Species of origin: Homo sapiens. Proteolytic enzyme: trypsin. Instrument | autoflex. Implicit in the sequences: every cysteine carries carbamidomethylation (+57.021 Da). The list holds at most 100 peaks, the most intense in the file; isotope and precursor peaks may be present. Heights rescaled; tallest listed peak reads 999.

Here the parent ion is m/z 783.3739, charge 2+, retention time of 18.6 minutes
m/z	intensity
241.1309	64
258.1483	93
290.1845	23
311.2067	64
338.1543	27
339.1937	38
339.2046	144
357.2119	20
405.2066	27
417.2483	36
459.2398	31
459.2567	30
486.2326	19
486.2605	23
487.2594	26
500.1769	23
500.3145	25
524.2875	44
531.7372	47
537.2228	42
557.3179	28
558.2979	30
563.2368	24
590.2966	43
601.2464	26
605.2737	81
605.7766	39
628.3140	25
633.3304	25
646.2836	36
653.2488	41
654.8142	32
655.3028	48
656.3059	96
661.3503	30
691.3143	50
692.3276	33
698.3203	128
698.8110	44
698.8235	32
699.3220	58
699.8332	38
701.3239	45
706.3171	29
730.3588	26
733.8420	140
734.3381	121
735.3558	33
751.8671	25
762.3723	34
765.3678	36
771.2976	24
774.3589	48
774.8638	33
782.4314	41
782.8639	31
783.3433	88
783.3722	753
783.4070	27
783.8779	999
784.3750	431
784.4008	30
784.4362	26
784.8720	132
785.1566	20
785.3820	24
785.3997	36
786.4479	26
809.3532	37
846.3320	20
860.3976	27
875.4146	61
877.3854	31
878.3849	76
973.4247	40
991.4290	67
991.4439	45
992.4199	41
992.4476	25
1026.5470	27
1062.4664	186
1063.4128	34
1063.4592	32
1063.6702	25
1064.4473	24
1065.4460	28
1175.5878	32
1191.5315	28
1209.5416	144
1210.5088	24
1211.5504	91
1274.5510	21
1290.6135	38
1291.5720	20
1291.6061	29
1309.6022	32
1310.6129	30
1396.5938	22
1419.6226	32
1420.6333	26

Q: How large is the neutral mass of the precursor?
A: Take the m/z, subtract 1.00728, multiply what remains by 2, and you get 1564.733 Da.

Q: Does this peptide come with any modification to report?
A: None to report.

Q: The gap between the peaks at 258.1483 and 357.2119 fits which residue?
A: The gap amounts to 99.0636; the matching residue is valine (V) at residue mass 99.0684.

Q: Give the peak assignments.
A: 563.24 (y5); 691.31 (y6); 877.39 (y8); 991.43 (y9); 1062.47 (y10); 531.74 (y10(2+)); 1209.54 (y11); 605.27 (y11(2+)); 654.81 (y12(2+)); 698.32 (y13(2+)); 733.84 (y14(2+)); 258.15 (b3); 357.21 (b4); 875.41 (b9); 1175.59 (b12); 1290.61 (b13); 1419.62 (b14); 973.42 (y9-18); 1191.53 (y11-18); 1291.57 (y12-17); 646.28 (y12-17(2+)); 339.20 (b4-18); 486.26 (b5-18); 557.32 (b6-18); 701.32 (b14-18(2+)); 774.36 (p-18(2+)); 783.37 (p(2+)); 605.78 (y11(2+) isotope); 698.82 (y13(2+) isotope); 734.34 (y14(2+) isotope); 774.86 (p-18(2+) isotope); 783.88 (p(2+) isotope); 784.38 (p(2+) 2nd isotope); 784.87 (p(2+) 3rd isotope); 1291.61 (b13 isotope); 1420.63 (b14 isotope)

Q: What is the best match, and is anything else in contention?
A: VASVFANADKGDDEK
Confidence in the match: confident, 99%

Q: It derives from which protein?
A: Protein polybromo-1 (PBRM1, Q86U86), residues 1097 to 1111.

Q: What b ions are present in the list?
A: b3, b4, b9, b12, b13 and b14.

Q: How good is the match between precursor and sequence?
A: The error is -2.3 ppm relative to the theoretical m/z of 783.3757.